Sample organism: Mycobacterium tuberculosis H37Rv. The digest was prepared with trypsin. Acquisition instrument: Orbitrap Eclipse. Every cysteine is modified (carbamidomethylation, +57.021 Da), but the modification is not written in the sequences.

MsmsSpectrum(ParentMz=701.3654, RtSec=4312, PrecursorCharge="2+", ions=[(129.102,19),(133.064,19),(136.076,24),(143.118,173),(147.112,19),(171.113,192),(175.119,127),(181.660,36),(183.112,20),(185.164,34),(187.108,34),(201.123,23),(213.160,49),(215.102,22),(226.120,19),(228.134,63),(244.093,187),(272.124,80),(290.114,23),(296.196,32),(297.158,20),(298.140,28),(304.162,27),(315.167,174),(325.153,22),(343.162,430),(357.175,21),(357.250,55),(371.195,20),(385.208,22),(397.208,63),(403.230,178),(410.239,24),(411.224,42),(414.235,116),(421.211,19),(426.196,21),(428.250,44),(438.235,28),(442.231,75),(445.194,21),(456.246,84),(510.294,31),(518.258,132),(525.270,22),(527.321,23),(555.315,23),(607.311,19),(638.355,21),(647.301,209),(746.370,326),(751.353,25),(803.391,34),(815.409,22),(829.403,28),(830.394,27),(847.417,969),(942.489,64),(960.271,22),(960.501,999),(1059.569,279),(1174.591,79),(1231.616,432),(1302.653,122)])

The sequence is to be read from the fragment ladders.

The precursor has m/z 701.3654 and charge 2+, which gives a neutral mass of 1400.716 Da.

Beginning at water plus a proton (19.018), read the y ions from the C-terminus:
y1 175.119: +156.101 = R
y2 304.162: +129.043 = E
y3 403.230: +99.068 = V
y4 518.258: +115.028 = D
y5 647.301: +129.043 = E
y6 746.370: +99.069 = V
y7 847.417: +101.047 = T
y8 960.501: +113.084 = L/I
y9 1059.569: +99.068 = V
y10 1174.591: +115.022 = D
y11 1231.616: +57.025 = G
y12 1302.653: +71.037 = A
Delta (MH+ - last y): 99.07 = V

b ladder, starting at 1.007 for a proton, read from the N-terminus:
b2 171.113: +170.106 = possibly A + V, or G + L/I (order not shown)
b3 228.134: +57.021 = G
b4 343.162: +115.028 = D
b5 442.231: +99.069 = V
b6 555.315: +113.084 = L/I

So the match is VAGDVLTVEDVER, and its mass works out to 1400.715 Da. These steps cannot tell L from I.

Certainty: high, 99%
Fragment matches: 143.12 a2, 171.11 b2, 175.12 y1, 183.11 internal-TV-H2O, 185.16 internal-VL-CO, 187.11 internal-DV-CO, 201.12 internal-TV, 213.16 internal-VL, 215.10 internal-DV, 228.13 b3, 244.09 internal-AGD, 272.12 internal-GDV, 304.16 y2, 315.17 a4, 325.15 b4-H2O, 343.16 b4, 385.21 internal-GDVL, 403.23 y3, 414.24 a5, 442.23 b5, 445.19 internal-TVED, 518.26 y4, 527.32 a6, 555.32 b6, 607.31 y11-H2O(2+), 638.36 b7-H2O, 647.30 y5, 746.37 y6, 829.40 y7-H2O, 830.39 y7-NH3, 847.42 y7, 942.49 y8-H2O, 960.50 y8, 1059.57 y9, 1174.59 y10, 1231.62 y11, 1302.65 y12